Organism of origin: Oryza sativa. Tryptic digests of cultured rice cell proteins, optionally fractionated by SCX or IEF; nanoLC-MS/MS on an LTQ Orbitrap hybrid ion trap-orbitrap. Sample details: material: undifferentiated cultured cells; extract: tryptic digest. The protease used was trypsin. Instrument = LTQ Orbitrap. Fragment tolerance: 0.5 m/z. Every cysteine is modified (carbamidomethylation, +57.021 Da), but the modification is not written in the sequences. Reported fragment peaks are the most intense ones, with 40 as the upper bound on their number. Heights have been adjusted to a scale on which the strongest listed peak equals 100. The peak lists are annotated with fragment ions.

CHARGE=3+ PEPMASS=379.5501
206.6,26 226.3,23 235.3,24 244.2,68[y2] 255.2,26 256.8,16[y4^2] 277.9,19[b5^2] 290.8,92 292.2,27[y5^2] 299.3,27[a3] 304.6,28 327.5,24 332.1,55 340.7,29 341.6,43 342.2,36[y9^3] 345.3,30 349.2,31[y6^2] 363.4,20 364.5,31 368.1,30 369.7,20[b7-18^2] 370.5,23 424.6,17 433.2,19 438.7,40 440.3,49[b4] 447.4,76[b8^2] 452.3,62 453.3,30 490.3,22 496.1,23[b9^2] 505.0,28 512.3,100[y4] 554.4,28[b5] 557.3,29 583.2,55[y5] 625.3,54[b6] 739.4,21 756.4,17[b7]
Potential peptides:
1. IRGINAMHPK - firm, 99%
Elemental formula: C49H85N17O12S | Precursor error: +0.0 ppm | Explained intensity: 45% | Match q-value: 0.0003 | Measured neutral mass: 1135.628 Da | Stretches of unproven order: R2-I4